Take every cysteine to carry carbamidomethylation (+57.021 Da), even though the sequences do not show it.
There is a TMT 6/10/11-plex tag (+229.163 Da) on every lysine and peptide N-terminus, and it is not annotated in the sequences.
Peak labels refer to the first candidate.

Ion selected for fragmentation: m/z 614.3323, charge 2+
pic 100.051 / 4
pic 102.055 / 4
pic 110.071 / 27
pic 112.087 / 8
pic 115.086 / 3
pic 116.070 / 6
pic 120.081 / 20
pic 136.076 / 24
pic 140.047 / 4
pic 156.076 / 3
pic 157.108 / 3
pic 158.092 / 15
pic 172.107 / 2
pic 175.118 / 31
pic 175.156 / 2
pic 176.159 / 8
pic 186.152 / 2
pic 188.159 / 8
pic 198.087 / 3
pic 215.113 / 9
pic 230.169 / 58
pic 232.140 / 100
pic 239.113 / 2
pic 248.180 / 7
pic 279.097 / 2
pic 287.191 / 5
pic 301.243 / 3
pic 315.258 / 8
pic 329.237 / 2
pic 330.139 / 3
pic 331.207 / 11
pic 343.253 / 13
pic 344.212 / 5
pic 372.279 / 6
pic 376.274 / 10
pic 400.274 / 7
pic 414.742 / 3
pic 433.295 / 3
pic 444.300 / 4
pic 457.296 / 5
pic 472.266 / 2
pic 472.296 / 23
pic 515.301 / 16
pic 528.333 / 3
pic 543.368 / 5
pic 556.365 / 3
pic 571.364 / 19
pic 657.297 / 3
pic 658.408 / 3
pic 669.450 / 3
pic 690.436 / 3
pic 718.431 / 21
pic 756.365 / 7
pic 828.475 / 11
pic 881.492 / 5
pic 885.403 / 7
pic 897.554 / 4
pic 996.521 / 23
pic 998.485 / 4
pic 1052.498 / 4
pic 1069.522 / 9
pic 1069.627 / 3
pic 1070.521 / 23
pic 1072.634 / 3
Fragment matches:
y1	175.118
y2	232.140
y5	657.297
y6	756.365
y7	885.403
b1	343.253
b2	472.296
b3	571.364
b4	718.431
b5	881.492
b6	996.521
y1-H2O	157.108
y1-NH3	158.092
y2-NH3	215.113
y3-NH3	330.139
a1	315.258
a2	444.300
a3	543.368
a4	690.436
YD internal	279.097
imm E	102.055
imm R-NH3	112.087
imm F	120.081
imm Y	136.076
intact tag	230.169
Best hit: LEVFYDGR
Confidence: 99%
Next best: none found
Modified residues: only the fixed ones | Calculated monoisotopic mass: 1226.6498 Da | Precursor error: +0.2 ppm | Cleavages seen: 7 of 7 | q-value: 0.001 | Taxon: Nematostella vectensis | Precursor neutral mass: 1226.650 Da | Order not shown by the fragments: none

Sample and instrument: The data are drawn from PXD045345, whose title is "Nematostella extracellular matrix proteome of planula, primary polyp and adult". Sample source (organism): Nematostella vectensis. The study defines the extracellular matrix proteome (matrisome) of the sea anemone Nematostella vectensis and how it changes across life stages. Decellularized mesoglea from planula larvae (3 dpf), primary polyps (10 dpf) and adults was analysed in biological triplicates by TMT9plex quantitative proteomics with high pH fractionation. The sample: material: decellularized mesoglea (extracellular matrix). Enzyme used for proteolysis: trypsin. These spectra were measured on Q Exactive.